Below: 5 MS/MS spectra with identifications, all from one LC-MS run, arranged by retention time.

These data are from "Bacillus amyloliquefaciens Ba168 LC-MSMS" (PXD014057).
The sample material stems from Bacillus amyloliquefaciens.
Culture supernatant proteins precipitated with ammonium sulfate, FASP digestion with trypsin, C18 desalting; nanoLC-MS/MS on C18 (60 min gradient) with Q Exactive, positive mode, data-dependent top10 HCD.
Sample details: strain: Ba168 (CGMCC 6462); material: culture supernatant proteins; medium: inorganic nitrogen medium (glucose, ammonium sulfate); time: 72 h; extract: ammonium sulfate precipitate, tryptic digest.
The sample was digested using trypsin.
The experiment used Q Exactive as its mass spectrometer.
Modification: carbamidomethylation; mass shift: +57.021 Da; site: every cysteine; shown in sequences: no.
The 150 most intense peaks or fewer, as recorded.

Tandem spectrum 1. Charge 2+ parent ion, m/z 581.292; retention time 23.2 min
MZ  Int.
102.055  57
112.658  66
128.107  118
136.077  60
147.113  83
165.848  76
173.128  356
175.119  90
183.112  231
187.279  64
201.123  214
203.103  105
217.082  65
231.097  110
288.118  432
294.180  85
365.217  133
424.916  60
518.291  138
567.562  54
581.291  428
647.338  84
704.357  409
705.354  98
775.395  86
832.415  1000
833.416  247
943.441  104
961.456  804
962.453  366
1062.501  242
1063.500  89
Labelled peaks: 175.119 = y1, 518.291 = y4, 647.338 = y5, 704.357 = y6, 775.395 = y7, 832.415 = y8, 961.456 = y9, 1062.501 = y10, 201.123 = b2, 943.441 = y9-H2O, 183.112 = b2-H2O, 173.128 = a2, 581.291 = precursor++, 203.103 = TE-CO internal, 231.097 = TE internal, 288.118 = TEG internal, 102.055 = immonium E, 705.354 = y6 iso1, 833.416 = y8 iso1, 962.453 = y9 iso1, 1063.500 = y10 iso1
Leading candidate: VTEGAGETLER
Probability: 99%
Close rivals: none close
Elemental formula: C47H80N14O20; Share of listed intensity explained: 87%; Bonds covered: 8 of 10

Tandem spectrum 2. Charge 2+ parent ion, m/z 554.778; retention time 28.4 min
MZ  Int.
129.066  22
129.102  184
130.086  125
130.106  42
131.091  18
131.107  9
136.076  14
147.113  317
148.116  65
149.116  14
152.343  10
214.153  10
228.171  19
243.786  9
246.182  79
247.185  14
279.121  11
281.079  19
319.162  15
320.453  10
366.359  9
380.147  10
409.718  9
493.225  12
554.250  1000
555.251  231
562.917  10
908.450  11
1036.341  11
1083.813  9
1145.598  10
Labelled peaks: 147.113 = y1, 246.182 = y2, 129.102 = y1-H2O, 130.086 = y1-NH3, 228.171 = y2-H2O, 136.076 = immonium Y, 130.106 = y1-H2O iso1, 131.091 = y1-NH3 iso1, 131.107 = y1-H2O iso2, 148.116 = y1 iso1, 247.185 = y2 iso1
Leading candidate: KTPDYEEVK
Probability: 90%
Close rivals: none close
Elemental formula: C49H77N11O18; Share of listed intensity explained: 38%; Bonds covered: 2 of 8

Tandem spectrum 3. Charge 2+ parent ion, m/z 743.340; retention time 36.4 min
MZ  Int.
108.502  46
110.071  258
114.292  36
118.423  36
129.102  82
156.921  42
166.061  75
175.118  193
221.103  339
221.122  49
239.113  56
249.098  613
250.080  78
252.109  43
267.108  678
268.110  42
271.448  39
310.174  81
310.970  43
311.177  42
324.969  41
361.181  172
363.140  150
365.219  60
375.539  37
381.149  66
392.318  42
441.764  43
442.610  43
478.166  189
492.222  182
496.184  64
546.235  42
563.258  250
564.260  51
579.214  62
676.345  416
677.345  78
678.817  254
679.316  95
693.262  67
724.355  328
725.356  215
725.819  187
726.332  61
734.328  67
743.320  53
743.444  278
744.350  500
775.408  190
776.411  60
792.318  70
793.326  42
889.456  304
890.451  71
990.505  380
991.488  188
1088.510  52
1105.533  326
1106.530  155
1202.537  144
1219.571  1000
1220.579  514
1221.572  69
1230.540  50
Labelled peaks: 175.118 = y1, 361.181 = y3, 492.222 = y4, 563.258 = y5, 676.345 = y6, 775.408 = y7, 889.456 = y8, 990.505 = y9, 1105.533 = y10, 1219.571 = y11, 678.817 = y12++, 267.108 = b2, 381.149 = b3, 496.184 = b4, 546.235 = y5-NH3, 1088.510 = y10-NH3, 1202.537 = y11-NH3, 249.098 = b2-H2O, 363.140 = b3-H2O, 478.166 = b4-H2O, 579.214 = b5-H2O, 693.262 = b6-H2O, 792.318 = b7-H2O, 239.113 = a2, 734.328 = precursor-H2O++, 252.109 = HN internal, 110.071 = immonium H, 268.110 = b2 iso1, 564.260 = y5 iso1, 677.345 = y6 iso1, 679.316 = y12++ iso1, 776.411 = y7 iso1, 793.326 = b7-H2O iso1, 890.451 = y8 iso1, 1106.530 = y10 iso1, 1220.579 = y11 iso1, 1221.572 = y11 iso2
Leading candidate: EHNDTNVLAMGER
Probability: 99%
Close rivals: none close
Elemental formula: C59H96N20O23S; Share of listed intensity explained: 71%; Bonds covered: 11 of 12

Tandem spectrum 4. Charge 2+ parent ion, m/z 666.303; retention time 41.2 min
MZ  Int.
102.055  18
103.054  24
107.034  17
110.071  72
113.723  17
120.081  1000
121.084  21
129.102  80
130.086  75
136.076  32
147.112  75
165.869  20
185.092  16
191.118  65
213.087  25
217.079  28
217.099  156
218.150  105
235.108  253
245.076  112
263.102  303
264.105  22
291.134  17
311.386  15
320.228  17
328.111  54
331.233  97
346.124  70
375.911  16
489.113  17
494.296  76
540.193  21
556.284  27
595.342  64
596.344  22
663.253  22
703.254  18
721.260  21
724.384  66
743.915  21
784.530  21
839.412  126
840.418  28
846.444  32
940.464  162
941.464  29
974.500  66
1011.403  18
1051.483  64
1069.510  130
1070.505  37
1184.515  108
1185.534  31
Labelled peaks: 147.112 = y1, 218.150 = y2, 331.233 = y3, 494.296 = y4, 595.342 = y5, 724.384 = y6, 839.412 = y7, 940.464 = y8, 1069.510 = y9, 1184.515 = y10, 263.102 = b2, 129.102 = y1-H2O, 130.086 = y1-NH3, 1051.483 = y9-H2O, 235.108 = a2, 245.076 = DE internal, 328.111 = DET-H2O internal, 346.124 = DET internal, 102.055 = immonium E, 120.081 = immonium F, 136.076 = immonium Y, 121.084 = immonium F iso1, 264.105 = b2 iso1, 596.344 = y5 iso1, 840.418 = y7 iso1, 941.464 = y8 iso1, 1070.505 = y9 iso1
Leading candidate: FDETDETYLAK
Probability: 99%
Close rivals: none close
Elemental formula: C59H86N12O23; Share of listed intensity explained: 80%; Bonds covered: 10 of 10

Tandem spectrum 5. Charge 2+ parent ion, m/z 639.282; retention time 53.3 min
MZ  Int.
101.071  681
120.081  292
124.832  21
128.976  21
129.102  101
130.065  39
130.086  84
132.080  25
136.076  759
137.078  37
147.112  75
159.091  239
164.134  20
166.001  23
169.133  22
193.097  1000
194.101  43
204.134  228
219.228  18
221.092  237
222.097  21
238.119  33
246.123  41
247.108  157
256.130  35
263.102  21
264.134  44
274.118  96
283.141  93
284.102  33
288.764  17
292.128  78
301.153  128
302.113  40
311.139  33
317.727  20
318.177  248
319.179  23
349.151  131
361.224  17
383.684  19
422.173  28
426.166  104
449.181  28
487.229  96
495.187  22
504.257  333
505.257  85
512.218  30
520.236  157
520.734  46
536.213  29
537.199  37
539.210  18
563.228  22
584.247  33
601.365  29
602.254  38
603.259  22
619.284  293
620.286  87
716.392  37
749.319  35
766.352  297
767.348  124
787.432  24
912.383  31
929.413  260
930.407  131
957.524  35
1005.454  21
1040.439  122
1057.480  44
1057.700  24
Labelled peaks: 147.112 = y1, 204.134 = y2, 318.177 = y3, 504.257 = y4, 619.284 = y5, 766.352 = y6, 383.684 = y6++, 929.413 = y7, 1057.480 = y8, 221.092 = b2, 349.151 = b3, 512.218 = b4, 129.102 = y1-H2O, 130.086 = y1-NH3, 301.153 = y3-NH3, 487.229 = y4-NH3, 602.254 = y5-NH3, 749.319 = y6-NH3, 912.383 = y7-NH3, 1040.439 = y8-NH3, 520.236 = y8-H2O++, 495.187 = b4-NH3, 193.097 = a2, 263.102 = FD internal, 264.134 = YQ-CO internal, 274.118 = DW-CO internal, 292.128 = YQ internal, 302.113 = DW internal, 311.139 = YF internal, 426.166 = YFD internal, 449.181 = FDW internal, 563.228 = FDWN internal, 101.071 = immonium Q, 120.081 = immonium F, 136.076 = immonium Y, 159.091 = immonium W, 137.078 = immonium Y iso1, 194.101 = a2 iso1, 222.097 = b2 iso1, 319.179 = y3 iso1, 505.257 = y4 iso1, 520.734 = y8-H2O++ iso1, 603.259 = y5-NH3 iso1, 620.286 = y5 iso1, 767.348 = y6 iso1
Leading candidate: GYQYFDWNGK
Probability: 99%
Close rivals: none close
Elemental formula: C61H76N14O17; Share of listed intensity explained: 86%; Bonds covered: 8 of 9